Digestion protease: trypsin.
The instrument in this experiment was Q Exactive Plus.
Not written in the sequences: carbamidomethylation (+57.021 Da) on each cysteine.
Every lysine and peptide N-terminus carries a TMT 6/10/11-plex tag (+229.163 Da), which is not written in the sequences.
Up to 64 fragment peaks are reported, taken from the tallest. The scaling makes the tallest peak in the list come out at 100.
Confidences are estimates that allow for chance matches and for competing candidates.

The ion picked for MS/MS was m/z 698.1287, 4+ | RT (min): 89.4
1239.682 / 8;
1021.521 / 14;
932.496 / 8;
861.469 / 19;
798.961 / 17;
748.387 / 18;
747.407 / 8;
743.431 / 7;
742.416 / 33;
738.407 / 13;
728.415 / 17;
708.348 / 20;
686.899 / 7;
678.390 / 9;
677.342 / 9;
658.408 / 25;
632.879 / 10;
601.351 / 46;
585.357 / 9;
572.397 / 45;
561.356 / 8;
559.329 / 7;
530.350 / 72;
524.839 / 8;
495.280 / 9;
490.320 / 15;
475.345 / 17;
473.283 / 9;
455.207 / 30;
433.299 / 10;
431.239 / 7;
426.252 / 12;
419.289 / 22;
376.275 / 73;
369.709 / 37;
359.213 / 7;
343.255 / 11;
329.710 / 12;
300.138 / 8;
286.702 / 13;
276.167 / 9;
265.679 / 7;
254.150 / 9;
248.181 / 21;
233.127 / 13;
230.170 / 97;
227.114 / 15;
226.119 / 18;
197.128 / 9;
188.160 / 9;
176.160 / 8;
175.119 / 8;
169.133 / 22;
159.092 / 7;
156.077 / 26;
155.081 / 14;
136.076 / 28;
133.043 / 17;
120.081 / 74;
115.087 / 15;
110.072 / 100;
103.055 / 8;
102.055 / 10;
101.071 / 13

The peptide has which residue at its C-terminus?
H = histidine.

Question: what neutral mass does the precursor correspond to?
2788.486 Da [(m/z − 1.00728) × 4].

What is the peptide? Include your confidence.
IHKPNFCQLPQPYPGVPMAH (high)

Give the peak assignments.
Q immonium at 101.07 | H immonium at 110.07 | F immonium at 120.08 | C(cam) immonium at 133.04 | Y immonium at 136.08 | y1 at 156.08 | y2 at 227.11 | intact tag at 230.17 | internal PGV at 254.15 | internal PMA at 300.14 | b1 at 343.26 | b3(2+) at 419.29 | y4 at 455.21 | b8(3+) at 495.28 | b5(2+) at 524.84 | b7(2+) at 678.39 | y7 at 708.35 | b8(2+) at 742.42 | b9(2+) at 798.96

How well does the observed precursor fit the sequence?
The m/z calculates to 698.1251, so the error is +5.2 ppm.